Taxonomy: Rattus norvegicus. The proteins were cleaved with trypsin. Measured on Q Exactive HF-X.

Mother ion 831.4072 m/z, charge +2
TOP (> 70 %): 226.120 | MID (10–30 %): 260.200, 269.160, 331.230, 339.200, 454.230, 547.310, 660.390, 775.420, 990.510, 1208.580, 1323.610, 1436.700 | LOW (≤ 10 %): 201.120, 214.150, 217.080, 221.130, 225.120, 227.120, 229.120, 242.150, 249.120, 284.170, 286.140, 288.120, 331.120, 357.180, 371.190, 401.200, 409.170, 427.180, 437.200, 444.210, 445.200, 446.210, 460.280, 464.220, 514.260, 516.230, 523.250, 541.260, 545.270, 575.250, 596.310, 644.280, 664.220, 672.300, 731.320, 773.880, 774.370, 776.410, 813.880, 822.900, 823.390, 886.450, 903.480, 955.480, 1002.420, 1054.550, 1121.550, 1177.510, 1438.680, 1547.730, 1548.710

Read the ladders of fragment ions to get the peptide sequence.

The precursor appears at m/z 831.4072 with charge 2+; its neutral mass is 1660.800 Da.

Take water plus a proton (19.018) as the start and read the y series from the C-terminus:
y2 260.200: +241.182 = possibly K + L/I (order not shown)
y3 331.230: +71.030 = A
y4 460.280: +129.050 = E
y5 547.310: +87.030 = S
y6 660.390: +113.080 = L/I
y7 775.420: +115.030 = D
y8 903.480: +128.060 = Q
y9 990.510: +87.030 = S
y10 1121.550: +131.040 = M
y11 1208.580: +87.030 = S
y12 1323.610: +115.030 = D
y13 1436.700: +113.090 = L/I
How far from the last y ion to MH+? 225.11 = possibly P + Q (order not shown)

Beginning at a proton (1.007), read the b ions from the N-terminus:
b2 226.120: +225.113 = possibly P + Q (order not shown)
b3 339.200: +113.080 = L/I
b4 454.230: +115.030 = D
b5 541.260: +87.030 = S
b6 672.300: +131.040 = M
b? 1002.420: +330.120 = unidentified residues

These singly charged ions give only part of the sequence: [225.113 Da]LDSMSQDLSEA[241.182 Da]. L is written for L/I.

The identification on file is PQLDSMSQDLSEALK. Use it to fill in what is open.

PQ weighs 225.111, for the gap of 225.113.
LK weighs 241.179, for the gap of 241.182.
Total: 1660.798 Da calculated, 1660.800 Da from the precursor.

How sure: 99%
Interpreted peaks:
226.120: b2
1436.700: y13
990.510: y9
1323.610: y12
454.230: b4
1208.580: y11
547.310: y5
339.200: b3
660.390: y6
331.230: y3
260.200: y2
775.420: y7
1121.550: y10
1002.420: b9
460.280: y4
773.880: y14-H2O++
903.480: y8
288.120: internal-SEA
541.260: b5
437.200: b4-NH3
357.180: internal-QLD
217.080: internal-SE
672.300: b6
1547.730: y14-NH3
774.370: y14-NH3++
822.900: precursor-NH3++
444.210: internal-QLDS
401.200: internal-LSEA
242.150: internal-QL
523.250: b5-H2O
229.120: internal-LD
886.450: y8-NH3